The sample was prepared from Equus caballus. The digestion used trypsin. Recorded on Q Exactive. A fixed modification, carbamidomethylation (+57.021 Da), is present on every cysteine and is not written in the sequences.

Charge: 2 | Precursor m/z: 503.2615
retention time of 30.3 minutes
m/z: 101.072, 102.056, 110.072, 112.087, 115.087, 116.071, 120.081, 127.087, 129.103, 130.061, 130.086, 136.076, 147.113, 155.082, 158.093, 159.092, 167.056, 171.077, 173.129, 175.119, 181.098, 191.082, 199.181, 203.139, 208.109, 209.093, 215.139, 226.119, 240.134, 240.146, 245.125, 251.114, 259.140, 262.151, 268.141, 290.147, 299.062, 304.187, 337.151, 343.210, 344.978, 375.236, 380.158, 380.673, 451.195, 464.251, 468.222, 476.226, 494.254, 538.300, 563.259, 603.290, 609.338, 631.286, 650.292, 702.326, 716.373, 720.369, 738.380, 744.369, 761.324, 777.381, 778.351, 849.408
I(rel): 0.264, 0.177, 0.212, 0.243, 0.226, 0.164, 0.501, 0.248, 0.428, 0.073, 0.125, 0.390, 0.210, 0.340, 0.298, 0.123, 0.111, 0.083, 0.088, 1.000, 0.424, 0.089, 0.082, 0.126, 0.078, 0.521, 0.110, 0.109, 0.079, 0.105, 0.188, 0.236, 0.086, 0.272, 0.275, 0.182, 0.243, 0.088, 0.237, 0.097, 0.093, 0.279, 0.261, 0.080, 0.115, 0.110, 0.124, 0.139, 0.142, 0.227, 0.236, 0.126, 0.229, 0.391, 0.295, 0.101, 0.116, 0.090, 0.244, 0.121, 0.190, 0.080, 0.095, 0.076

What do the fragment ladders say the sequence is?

For the precursor at m/z 503.2615 in charge state 2+, the neutral mass is 1004.508 Da.

Starting from water plus a proton (19.018), the y series reads from the C-terminus:
y1 175.119: +156.101 = R
y2 262.151: +87.032 = S
y3 375.236: +113.085 = L/I
y4 538.300: +163.064 = Y
y5 609.338: +71.038 = A
y6 738.380: +129.042 = E
MH+ exceeds the last y ion by 267.14, corresponding to unidentified residues

b series, N-terminal residue first, counted from a proton (1.007):
b 268.141: +267.134 = unidentified residues
b 468.222: +200.081 = possibly A + E (order not shown)
b 631.286: +163.064 = Y
b 744.369: +113.083 = L/I
Last b ion to whole peptide (MH+, less water): 243.14 = possibly D + K, or R + S (order not shown)

From these steps alone: <267.134>EAYLSR. L stands for leucine or isoleucine, which have the same mass.

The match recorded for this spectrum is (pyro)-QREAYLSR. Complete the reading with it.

267.134 = (pyro)-QR (calculated 267.133)
Its calculated mass is 1004.504 Da, and the precursor gives 1004.508.

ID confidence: secure
Explained peaks: immonium Q = 101.072 | immonium E = 102.056 | immonium R-17 = 112.087 | immonium Y = 136.076 | y1-17 = 158.093 | y1 = 175.119 | a2 = 240.146 | y2-17 = 245.125 | b2-17 = 251.114 | y2 = 262.151 | b2 = 268.141 | y3 = 375.236 | b3-17 = 380.158 | b4-17 = 451.195 | b4 = 468.222 | parent-18^2 = 494.254 | y4 = 538.300 | a5 = 603.290 | y5 = 609.338 | b5 = 631.286 | a6 = 716.373 | y6-18 = 720.369 | y6 = 738.380 | b6 = 744.369